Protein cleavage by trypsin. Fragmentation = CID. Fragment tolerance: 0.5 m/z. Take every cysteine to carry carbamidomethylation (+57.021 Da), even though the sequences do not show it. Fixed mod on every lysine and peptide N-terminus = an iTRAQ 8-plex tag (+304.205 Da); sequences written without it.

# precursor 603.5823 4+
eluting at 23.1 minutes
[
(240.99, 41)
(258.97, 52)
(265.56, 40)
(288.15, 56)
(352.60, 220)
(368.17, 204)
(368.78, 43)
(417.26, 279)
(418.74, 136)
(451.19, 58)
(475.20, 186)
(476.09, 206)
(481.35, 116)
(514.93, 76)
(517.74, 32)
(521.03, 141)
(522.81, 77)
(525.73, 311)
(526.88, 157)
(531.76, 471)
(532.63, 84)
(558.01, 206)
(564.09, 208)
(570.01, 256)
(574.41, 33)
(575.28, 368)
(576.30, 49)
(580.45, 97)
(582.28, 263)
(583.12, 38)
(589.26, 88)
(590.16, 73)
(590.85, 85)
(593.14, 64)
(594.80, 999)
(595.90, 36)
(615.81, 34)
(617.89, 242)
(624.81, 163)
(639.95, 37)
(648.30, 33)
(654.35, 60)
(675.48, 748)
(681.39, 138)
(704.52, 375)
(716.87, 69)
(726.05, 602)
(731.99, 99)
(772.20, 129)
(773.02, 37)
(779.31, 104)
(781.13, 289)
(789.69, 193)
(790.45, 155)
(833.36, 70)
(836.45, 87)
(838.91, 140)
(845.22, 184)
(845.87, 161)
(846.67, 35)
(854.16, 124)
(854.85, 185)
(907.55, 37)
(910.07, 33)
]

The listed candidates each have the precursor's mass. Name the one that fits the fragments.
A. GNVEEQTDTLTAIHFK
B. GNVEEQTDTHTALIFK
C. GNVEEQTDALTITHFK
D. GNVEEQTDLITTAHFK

The peptide is GNVEEQTDALTITHFK (C).

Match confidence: 99%
Fragment annotation:
  675.48 y9²⁺
  726.05 y10²⁺
  531.76 b7²⁺
  704.52 b4
  575.28 b3
  525.73 y6²⁺
  582.28 y7²⁺
  617.89 y8²⁺
  476.09 b2
  368.17 y3²⁺
  475.20 y5²⁺
  854.85 y12²⁺
  624.81 b9²⁺
  838.91 b13²⁺
  681.39 b10²⁺
  418.74 y4²⁺
  731.99 b11²⁺
  580.45 b8-H2O²⁺ or y2-H2O
  589.26 b8²⁺
  836.45 y4
  833.36 b5
  451.19 y1
  576.30 b3+i
  907.55 b14²⁺
  615.81 b9-H2O²⁺